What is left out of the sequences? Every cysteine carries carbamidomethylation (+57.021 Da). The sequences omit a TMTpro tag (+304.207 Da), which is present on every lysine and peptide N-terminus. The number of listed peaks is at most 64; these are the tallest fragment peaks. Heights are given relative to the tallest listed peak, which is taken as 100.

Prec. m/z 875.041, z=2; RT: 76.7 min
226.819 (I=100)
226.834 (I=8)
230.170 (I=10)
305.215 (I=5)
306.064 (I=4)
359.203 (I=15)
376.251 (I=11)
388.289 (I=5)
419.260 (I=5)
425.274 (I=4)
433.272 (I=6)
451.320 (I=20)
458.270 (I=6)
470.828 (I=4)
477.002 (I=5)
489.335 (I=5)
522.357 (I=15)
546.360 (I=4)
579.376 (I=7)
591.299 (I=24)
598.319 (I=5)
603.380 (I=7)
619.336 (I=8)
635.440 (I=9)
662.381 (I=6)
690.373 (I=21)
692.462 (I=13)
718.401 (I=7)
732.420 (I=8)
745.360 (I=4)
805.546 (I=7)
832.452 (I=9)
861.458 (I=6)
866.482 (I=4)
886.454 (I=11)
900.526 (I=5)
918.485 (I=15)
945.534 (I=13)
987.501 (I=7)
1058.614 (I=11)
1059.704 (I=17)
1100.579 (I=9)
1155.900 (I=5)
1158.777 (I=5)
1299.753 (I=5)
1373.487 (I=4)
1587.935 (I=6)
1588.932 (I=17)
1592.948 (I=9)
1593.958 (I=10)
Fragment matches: 451.320 is y1 +K, 522.357 is y2 +A, 635.440 is y3 +I, 1059.704 is y7, 1158.777 is y8 +V, 419.260 is b1 +N, 591.299 is b3 +GD, 690.373 is b4 +V, 458.270 is b2-H2O, 662.381 is a4, 425.274 is int PLTI, 305.215 is cleaved tag
Top candidate: NGDVPLTIIAK - very strong
Monoisotopic mass: 1748.0693 Da
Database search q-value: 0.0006
Species: Bdellovibrio bacteriovorus

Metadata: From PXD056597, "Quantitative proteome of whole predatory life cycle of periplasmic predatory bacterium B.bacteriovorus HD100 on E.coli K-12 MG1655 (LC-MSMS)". organism=Bdellovibrio bacteriovorus HD100. Sample conditions: strain: HD100 and K-12 MG1655; material: cell pellet; genotype: wild type; medium: Ca/HEPES buffer. enzyme=trypsin. Acquisition was done on Orbitrap Fusion Lumos.